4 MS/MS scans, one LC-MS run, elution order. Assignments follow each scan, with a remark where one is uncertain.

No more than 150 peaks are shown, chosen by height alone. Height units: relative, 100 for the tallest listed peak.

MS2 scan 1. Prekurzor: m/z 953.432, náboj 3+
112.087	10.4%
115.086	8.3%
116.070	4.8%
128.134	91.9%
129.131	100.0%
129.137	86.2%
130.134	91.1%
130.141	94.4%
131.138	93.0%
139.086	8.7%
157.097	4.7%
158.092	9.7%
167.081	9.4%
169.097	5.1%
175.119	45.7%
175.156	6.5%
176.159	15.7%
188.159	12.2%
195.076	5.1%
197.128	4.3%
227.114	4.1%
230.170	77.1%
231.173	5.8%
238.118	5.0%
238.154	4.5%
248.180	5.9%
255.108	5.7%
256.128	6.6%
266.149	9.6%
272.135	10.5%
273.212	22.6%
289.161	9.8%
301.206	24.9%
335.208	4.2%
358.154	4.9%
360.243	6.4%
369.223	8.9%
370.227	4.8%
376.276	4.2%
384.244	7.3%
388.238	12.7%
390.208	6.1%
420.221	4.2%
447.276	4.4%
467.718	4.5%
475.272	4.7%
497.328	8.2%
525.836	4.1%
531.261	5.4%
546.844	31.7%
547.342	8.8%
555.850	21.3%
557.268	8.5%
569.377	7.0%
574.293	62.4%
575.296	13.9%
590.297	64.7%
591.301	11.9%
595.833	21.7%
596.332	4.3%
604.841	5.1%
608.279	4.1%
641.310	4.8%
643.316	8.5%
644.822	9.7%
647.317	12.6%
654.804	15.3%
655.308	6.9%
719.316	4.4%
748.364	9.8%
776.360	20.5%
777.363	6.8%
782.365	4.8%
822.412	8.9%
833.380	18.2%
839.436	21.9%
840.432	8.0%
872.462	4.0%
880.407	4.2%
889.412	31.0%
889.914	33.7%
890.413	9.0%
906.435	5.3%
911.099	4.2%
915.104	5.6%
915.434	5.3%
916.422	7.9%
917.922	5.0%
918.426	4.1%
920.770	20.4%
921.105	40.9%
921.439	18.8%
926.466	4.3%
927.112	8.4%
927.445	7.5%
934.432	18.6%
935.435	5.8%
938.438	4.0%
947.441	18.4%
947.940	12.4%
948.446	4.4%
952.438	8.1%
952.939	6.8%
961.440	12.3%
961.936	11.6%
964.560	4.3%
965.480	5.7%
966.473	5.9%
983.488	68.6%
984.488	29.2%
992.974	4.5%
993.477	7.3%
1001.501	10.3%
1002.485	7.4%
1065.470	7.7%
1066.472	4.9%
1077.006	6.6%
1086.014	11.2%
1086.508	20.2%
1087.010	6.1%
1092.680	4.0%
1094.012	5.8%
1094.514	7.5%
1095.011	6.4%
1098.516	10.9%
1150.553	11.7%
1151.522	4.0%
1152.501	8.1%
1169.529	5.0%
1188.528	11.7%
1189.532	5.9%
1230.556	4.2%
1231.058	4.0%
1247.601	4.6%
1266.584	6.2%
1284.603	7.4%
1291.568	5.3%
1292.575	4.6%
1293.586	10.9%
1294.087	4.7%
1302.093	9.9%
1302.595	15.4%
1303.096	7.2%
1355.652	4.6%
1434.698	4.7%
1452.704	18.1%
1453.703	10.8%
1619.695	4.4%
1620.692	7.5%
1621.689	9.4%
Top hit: (tmt)-ASSDGEGTMSRPASVDGSPVS(ph)PSTNR
Probability: 0.99
Intensity explained: 75%
Assignments: 112.087 [imm R-NH3], 128.134 [reporter], 129.131 [reporter], 129.137 [reporter], 130.134 [reporter], 130.141 [reporter], 131.138 [reporter], 158.092 [y1-NH3], 169.097 [int. PA], 175.119 [y1], 197.128 [int. PV], 230.170 [cleaved tag], 231.173 [cleaved tag isotope], 238.118 [int. PAS-H2O], 256.128 [int. PAS], 272.135 [y2-NH3], 273.212 [a1], 289.161 [y2], 301.206 [b1], 360.243 [a2], 388.238 [b2], 390.208 [y3], 420.221 [y8-H3PO4²⁺], 447.276 [a3], 475.272 [b3], 557.268 [y5-NH3], 574.293 [y5], 575.296 [y5 isotope], 590.297 [b4], 591.301 [b4 isotope], 643.316 [y6-H3PO4], 647.317 [b5], 654.804 [b11²⁺], 655.308 [b11²⁺ isotope], 748.364 [a6], 776.360 [b6], 777.363 [b6 isotope], 782.365 [b14²⁺], 833.380 [b7], 839.436 [y8-H3PO4], 840.432 [y8-H3PO4 isotope], 880.407 [b16-H2O²⁺], 889.412 [b16²⁺], 889.914 [b16²⁺ isotope], 890.413 [b16²⁺ 2nd isotope], 906.435 [a8], 916.422 [b8-H2O], 917.922 [b17²⁺], 918.426 [b17²⁺ isotope], 920.770 [precursor-H3PO4³⁺], 921.105 [precursor-H3PO4³⁺ isotope], 921.439 [precursor-H3PO4³⁺ 2nd isotope], 926.466 [y9-H3PO4], 934.432 [b8], 935.435 [b8 isotope], 961.440 [b18²⁺], 961.936 [b18²⁺ isotope], 983.488 [y10-H3PO4], 984.488 [y10-H3PO4 isotope], 992.974 [y20-H3PO4²⁺], 993.477 [y20-H3PO4²⁺ isotope], 1065.470 [b9], 1066.472 [b9 isotope], 1086.014 [y22-H3PO4²⁺], 1086.508 [y22-H3PO4²⁺ isotope], 1087.010 [y22-H3PO4²⁺ 2nd isotope], 1094.012 [b21-H3PO4²⁺], 1094.514 [b21-H3PO4²⁺ isotope], 1095.011 [b21-H3PO4²⁺ 2nd isotope], 1098.516 [y11-H3PO4], 1152.501 [b10], 1230.556 [y25-H3PO4²⁺], 1231.058 [y25-H3PO4²⁺ isotope], 1284.603 [y13-H3PO4], 1291.568 [b11-NH3], 1292.575 [b11-NH3 isotope], 1293.586 [b25-H3PO4²⁺], 1294.087 [b25-H3PO4²⁺ isotope], 1355.652 [y14-H3PO4], 1452.704 [y15-H3PO4], 1453.703 [y15-H3PO4 isotope]

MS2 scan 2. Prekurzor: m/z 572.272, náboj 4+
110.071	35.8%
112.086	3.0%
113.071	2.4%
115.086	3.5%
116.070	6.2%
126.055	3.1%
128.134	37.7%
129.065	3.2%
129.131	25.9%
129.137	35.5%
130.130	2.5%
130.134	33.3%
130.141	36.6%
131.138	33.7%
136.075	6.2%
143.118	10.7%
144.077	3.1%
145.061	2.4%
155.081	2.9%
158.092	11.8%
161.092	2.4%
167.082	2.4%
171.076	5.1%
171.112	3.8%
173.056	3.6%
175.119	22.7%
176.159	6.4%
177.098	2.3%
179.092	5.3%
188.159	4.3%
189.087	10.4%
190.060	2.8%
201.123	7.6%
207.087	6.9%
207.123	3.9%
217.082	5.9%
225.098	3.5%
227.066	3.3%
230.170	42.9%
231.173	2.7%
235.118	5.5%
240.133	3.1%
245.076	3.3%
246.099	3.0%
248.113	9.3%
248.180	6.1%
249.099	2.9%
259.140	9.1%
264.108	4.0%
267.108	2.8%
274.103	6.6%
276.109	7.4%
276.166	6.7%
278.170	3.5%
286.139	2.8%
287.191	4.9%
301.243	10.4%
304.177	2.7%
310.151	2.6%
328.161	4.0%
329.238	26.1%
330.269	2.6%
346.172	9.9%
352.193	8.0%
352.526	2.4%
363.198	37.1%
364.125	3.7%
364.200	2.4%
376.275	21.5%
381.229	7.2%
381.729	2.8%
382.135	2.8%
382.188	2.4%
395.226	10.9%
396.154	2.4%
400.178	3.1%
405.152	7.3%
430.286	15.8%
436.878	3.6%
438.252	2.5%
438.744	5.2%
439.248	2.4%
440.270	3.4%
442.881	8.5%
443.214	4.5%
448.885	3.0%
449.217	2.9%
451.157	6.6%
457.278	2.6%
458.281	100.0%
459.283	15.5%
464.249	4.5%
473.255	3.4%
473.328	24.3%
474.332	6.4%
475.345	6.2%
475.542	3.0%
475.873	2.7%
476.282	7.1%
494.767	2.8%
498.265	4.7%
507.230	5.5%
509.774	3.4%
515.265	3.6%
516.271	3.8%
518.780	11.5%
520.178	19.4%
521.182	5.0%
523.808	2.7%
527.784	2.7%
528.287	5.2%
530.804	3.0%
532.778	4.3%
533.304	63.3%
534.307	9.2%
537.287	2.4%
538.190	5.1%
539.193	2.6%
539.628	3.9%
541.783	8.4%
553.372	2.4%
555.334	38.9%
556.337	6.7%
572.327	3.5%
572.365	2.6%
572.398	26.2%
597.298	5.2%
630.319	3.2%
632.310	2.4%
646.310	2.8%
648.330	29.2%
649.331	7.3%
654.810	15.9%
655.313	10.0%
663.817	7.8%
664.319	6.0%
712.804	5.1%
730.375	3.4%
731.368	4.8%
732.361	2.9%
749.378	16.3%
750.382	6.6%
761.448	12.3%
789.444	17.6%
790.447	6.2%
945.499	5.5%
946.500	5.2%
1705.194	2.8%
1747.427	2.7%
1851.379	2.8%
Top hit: (tmt)-VEPPHSS(ph)HEDLTDGLSTR
Probability: 0.85
Alternatives: (tmt)-VEPPHS(ph)SHEDLTDGLSTR, 0.15
The fragments leave the site open.
Intensity explained: 70%
Assignments for the first candidate: 110.071 [imm H], 112.086 [imm R-NH3], 128.134 [reporter], 129.131 [reporter], 129.137 [reporter], 130.130 [reporter], 130.134 [reporter], 130.141 [reporter], 131.138 [reporter], 143.118 [int. GL-CO], 145.061 [int. DG-CO], 158.092 [y1-NH3], 161.092 [int. ST-CO], 171.076 [int. ST-H2O], 171.112 [int. GL], 173.056 [int. DG], 175.119 [y1], 189.087 [int. ST], 201.123 [int. LS], 207.087 [int. HS-H2O], 207.123 [int. PH-CO], 217.082 [int. TD], 225.098 [int. HS], 227.066 [int. ED-H2O], 230.170 [cleaved tag], 231.173 [cleaved tag isotope], 235.118 [int. PH], 245.076 [int. ED], 249.099 [int. HE-H2O], 259.140 [y2-NH3], 267.108 [int. HE], 274.103 [int. TDG], 276.166 [y2], 286.139 [int. DGL], 301.243 [a1], 329.238 [b1], 346.172 [y3-NH3], 363.198 [y3], 364.125 [int. HED-H2O], 364.200 [y3 isotope], 382.135 [int. HED], 395.226 [b5²⁺], 430.286 [a2], 438.744 [b6²⁺], 439.248 [b6²⁺ isotope], 440.270 [b2-H2O], 458.281 [b2], 459.283 [b2 isotope], 473.255 [b7-H3PO4²⁺], 475.542 [b10³⁺], 475.873 [b10³⁺ isotope], 476.282 [y4], 516.271 [y5-NH3], 533.304 [y5], 534.307 [y5 isotope], 541.783 [b8-H3PO4²⁺], 555.334 [b3], 556.337 [b3 isotope], 630.319 [y6-H2O], 648.330 [y6], 649.331 [y6 isotope], 663.817 [b10-H3PO4²⁺], 664.319 [b10-H3PO4²⁺ isotope], 712.804 [b10²⁺], 731.368 [y7-H2O], 749.378 [y7], 750.382 [y7 isotope], 761.448 [a5], 789.444 [b5], 790.447 [b5 isotope], 945.499 [b7-H3PO4], 946.500 [b7-H3PO4 isotope]

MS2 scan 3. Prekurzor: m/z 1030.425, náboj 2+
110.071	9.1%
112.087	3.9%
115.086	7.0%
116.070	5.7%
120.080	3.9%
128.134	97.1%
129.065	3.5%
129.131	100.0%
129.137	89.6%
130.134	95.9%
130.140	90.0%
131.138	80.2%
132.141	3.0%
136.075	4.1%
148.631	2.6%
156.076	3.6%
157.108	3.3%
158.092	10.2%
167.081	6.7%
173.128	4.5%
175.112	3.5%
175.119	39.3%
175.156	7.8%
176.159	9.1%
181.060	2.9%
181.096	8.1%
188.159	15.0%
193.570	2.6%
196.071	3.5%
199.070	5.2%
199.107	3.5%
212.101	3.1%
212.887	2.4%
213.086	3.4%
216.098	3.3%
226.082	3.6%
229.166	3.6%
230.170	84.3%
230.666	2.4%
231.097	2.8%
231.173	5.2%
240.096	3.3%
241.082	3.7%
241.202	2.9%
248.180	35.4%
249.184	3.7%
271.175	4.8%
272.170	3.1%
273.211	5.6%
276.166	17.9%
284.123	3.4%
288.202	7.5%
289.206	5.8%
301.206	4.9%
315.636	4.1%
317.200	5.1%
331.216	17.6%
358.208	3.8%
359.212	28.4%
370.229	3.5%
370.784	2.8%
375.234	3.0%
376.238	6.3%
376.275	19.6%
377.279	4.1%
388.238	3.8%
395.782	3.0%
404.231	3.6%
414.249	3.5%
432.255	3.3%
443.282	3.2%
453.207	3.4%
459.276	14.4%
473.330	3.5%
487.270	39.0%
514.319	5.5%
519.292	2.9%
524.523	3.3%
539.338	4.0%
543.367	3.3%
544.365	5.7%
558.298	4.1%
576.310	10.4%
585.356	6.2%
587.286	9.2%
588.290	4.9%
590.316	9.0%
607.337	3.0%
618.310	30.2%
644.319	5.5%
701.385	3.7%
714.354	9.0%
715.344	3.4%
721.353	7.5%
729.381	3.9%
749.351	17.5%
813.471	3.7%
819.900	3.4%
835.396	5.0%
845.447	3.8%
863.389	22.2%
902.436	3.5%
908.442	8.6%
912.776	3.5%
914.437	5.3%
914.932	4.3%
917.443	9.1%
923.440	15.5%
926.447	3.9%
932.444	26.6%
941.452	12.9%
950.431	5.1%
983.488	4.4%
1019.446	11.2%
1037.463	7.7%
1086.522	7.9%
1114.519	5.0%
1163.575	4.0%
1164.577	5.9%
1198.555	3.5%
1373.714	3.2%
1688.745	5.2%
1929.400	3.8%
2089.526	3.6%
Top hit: (tmt)-EQMMNSS(ph)ISS(ph)GSGSLR
Probability: 0.50
Alternatives: (tmt)-EQMMNSS(ph)IS(ph)SGSGSLR, 0.25; (tmt)-EQMMNSSIS(ph)S(ph)GSGSLR, 0.15
The fragments leave the site open.
Assignments for the first candidate: 112.087 [imm R-NH3], 128.134 [reporter], 129.131 [reporter], 129.137 [reporter], 130.134 [reporter], 130.140 [reporter], 131.138 [reporter], 132.141 [reporter isotope], 157.108 [y1-H2O], 158.092 [y1-NH3], 175.119 [y1], 230.170 [cleaved tag], 231.173 [cleaved tag isotope], 271.175 [y2-NH3], 288.202 [y2], 331.216 [a1], 358.208 [y3-NH3], 359.212 [b1], 375.234 [y3], 414.249 [y4-H2O], 432.255 [y4], 459.276 [a2], 487.270 [b2], 519.292 [y5], 558.298 [y6-H2O], 576.310 [y6], 590.316 [a3], 618.310 [b3], 721.353 [a4], 749.351 [b4], 835.396 [a5], 845.447 [y9-H3PO4], 863.389 [b5], 950.431 [b6], 1019.446 [b7-H3PO4]

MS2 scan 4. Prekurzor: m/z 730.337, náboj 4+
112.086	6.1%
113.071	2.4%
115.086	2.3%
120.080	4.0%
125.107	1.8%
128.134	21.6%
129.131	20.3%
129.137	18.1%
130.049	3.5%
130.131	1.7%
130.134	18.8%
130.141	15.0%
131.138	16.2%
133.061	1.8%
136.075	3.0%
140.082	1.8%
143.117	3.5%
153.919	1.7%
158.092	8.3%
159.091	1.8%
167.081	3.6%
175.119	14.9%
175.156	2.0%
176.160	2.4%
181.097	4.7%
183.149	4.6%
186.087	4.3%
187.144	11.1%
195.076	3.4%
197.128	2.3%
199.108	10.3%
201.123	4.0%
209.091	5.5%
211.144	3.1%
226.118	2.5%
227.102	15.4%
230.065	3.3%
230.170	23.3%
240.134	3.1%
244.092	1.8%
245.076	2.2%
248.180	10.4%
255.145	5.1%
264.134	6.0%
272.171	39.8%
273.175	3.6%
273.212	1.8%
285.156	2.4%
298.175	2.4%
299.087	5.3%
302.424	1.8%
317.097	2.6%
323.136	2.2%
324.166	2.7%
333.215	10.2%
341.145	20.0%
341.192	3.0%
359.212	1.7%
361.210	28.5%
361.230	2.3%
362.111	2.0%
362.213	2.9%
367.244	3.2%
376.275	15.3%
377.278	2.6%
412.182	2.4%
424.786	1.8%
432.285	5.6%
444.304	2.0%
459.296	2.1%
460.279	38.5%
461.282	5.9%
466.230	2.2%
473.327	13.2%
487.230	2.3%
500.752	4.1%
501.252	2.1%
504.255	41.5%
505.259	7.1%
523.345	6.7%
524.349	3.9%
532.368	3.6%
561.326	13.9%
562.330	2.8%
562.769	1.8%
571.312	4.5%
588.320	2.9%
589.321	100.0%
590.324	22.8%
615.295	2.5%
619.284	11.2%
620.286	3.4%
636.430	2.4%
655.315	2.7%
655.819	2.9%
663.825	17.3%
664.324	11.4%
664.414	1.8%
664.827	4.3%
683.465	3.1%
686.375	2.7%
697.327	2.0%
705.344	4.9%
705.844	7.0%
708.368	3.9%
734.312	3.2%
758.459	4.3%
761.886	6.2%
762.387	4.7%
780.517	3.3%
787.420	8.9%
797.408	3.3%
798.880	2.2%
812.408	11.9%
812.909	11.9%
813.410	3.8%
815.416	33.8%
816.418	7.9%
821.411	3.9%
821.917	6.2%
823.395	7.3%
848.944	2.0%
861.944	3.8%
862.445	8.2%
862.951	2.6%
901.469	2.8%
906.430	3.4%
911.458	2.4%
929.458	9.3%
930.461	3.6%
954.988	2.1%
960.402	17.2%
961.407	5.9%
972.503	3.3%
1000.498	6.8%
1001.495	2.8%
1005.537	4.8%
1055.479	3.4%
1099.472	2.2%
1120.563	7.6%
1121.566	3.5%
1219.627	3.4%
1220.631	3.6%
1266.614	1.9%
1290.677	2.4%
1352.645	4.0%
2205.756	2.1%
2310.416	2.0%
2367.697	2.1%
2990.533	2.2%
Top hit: (tmt)-MVEPENAVTIT(ph)PLRPEDDYS(ph)PR
Probability: 0.65
Alternatives: (tmt)-MVEPENAVT(ph)ITPLRPEDDYS(ph)PR, 0.35
The fragments leave the site open.
Assignments for the first candidate: 112.086 [imm R-NH3], 128.134 [reporter], 129.131 [reporter], 129.137 [reporter], 130.131 [reporter], 130.134 [reporter], 130.141 [reporter], 131.138 [reporter], 136.075 [imm Y], 158.092 [y1-NH3], 175.119 [y1], 183.149 [int. PL-CO], 186.087 [int. NA], 199.108 [int. EP-CO], 201.123 [int. VT], 209.091 [int. EP-H2O], 211.144 [int. PL], 227.102 [int. EP], 230.170 [cleaved tag], 244.092 [int. EN], 245.076 [int. ED], 255.145 [y2-NH3], 272.171 [y2], 273.175 [y2 isotope], 285.156 [int. NAV], 323.136 [int. PEN-H2O], 333.215 [a1], 341.145 [int. PEN], 341.192 [y3-H3PO4], 361.210 [b1], 362.213 [b1 isotope], 367.244 [int. PLR], 412.182 [int. PENA], 432.285 [a2], 460.279 [b2], 461.282 [b2 isotope], 504.255 [y4-H3PO4], 505.259 [y4-H3PO4 isotope], 561.326 [a3], 562.330 [a3 isotope], 571.312 [b3-H2O], 589.321 [b3], 590.324 [b3 isotope], 615.295 [y10-H3PO4²⁺], 619.284 [y5-H3PO4], 620.286 [y5-H3PO4 isotope], 663.825 [y11-H3PO4²⁺], 664.324 [y11-H3PO4²⁺ isotope], 664.827 [y11-H3PO4²⁺ 2nd isotope], 686.375 [b4], 705.844 [precursor-H3PO4⁴⁺], 708.368 [int. PLRPED], 734.312 [y6-H3PO4], 787.420 [a5], 797.408 [b5-H2O], 815.416 [b5], 816.418 [b5 isotope], 901.469 [a6], 929.458 [b6], 930.461 [b6 isotope], 960.402 [y8-H3PO4], 961.407 [y8-H3PO4 isotope], 972.503 [a7], 1000.498 [b7], 1001.495 [b7 isotope]

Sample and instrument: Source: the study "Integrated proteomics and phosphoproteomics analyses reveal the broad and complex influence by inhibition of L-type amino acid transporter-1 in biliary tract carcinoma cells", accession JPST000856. Sample organism: Homo sapiens. Experimental condition: strain: KKU-213; material: biliary tract cancer cells; extract: IMAC phosphopeptide enrichment. Proteins were digested with trypsin. Data were collected on Q Exactive.